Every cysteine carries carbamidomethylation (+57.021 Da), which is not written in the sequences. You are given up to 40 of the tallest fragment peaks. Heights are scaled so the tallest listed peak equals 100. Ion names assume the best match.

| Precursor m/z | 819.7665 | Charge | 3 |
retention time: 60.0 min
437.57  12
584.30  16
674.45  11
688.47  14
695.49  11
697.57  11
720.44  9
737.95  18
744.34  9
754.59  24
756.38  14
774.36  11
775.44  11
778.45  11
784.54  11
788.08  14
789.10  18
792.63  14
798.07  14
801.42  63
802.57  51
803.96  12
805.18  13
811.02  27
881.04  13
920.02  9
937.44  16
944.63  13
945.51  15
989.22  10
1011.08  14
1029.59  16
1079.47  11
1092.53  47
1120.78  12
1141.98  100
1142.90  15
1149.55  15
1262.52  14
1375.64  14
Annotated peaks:
- 584.30: y4
- 697.57: y5
- 754.59: y6
- 805.18: y15++
- 989.22: y19++
- 778.45: b7
- 1149.55: b12
- 1262.52: b13
- 1375.64: b14
- 688.47: b14++
- 737.95: b15++
- 881.04: b18++
- 937.44: b19++
- 1011.08: b20++
- 1092.53: b21++
- 1141.98: b22++
- 695.49: y12-H2O++
- 945.51: y18++ or b10-H2O
Best hit: FADFSPIAGGSVLIVTQGIM[+15.9949]YVR (99%)
Calculated monoisotopic mass: 2456.2774 Da
Error: +0.1 ppm
Explained intensity: 50%
Backbone bonds with an ion: 13 of 22
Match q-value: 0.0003
Protein: NTF2 domain-containing protein (Tb10.70.5500, Q38C20)
Position in protein: 85-107
Observed mass: 2456.278 Da
Order taken from the database: F1-F4, S5-I7, G9-V12, T16-Q17

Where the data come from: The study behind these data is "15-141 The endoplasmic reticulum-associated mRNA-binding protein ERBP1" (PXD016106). Taxonomy: Trypanosoma brucei. Tandem affinity purification of TAP-ERBP1 (IgG sepharose, TEV cleavage, calmodulin column, EGTA elution) from bloodstream-form T. brucei; co-purifying proteins analysed by LC-MS on an LTQ Orbitrap; label-free quantification. The protease used was trypsin. These are CID spectra acquired on LTQ Orbitrap. Fragment masses are of low resolution, good to about 0.5 m/z.